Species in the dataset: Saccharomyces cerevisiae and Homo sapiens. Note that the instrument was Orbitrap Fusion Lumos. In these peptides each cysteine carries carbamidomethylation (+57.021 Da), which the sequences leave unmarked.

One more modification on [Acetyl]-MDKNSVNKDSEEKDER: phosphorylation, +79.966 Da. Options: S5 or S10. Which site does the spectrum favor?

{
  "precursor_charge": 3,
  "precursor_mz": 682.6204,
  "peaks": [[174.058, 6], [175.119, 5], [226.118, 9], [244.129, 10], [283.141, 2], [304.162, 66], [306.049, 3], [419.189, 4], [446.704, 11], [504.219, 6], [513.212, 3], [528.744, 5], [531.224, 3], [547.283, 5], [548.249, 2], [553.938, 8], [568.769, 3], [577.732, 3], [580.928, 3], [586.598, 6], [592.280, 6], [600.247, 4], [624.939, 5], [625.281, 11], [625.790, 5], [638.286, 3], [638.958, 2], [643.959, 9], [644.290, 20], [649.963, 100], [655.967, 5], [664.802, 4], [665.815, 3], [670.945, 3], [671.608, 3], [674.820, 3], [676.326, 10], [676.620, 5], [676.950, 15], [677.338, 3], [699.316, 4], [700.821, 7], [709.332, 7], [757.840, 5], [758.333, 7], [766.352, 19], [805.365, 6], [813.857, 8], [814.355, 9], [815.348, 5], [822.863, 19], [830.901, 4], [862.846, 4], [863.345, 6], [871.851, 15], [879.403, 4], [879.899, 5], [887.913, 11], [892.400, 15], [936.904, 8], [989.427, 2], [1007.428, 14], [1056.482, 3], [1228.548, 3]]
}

The modification lies on S5, hence [Acetyl]-MDKNS[Phospho]VNKDSEEKDER. A modification at S5 accounts for y10++ at 625.281, y7 at 892.400 and y8 at 1007.428, whereas one at S10 does not.

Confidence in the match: 99%
Fragment annotation: b1 174.058; y1 175.119; internal-DK 244.129; y2 304.162; y3 419.189; y7++ 446.704; y8++ 504.219; b4-H2O 513.212; b9-H3PO4++ 528.744; b4 531.224; y4 547.283; b9++ 577.732; y14+++ 586.598; b5-H3PO4 600.247; y15+++ 624.939; y10++ 625.281; y10++ isotope 625.790; precursor-H3PO4+++ 649.963; y11-H2O++ 665.815; y11++ 674.820; y5 676.326; precursor-H2O+++ 676.620; precursor-NH3+++ 676.950; y5 isotope 677.338; b6-H3PO4 699.316; y12-H3PO4++ 709.332; y13-H3PO4++ 766.352; y6 805.365; y13++ 815.348; b14-H3PO4++ 822.863; b14-H2O++ 862.846; b14-NH3++ 863.345; b14++ 871.851; y15-H3PO4++ 887.913; y7 892.400; y15++ 936.904; y8-H2O 989.427; y8 1007.428; b9-H3PO4 1056.482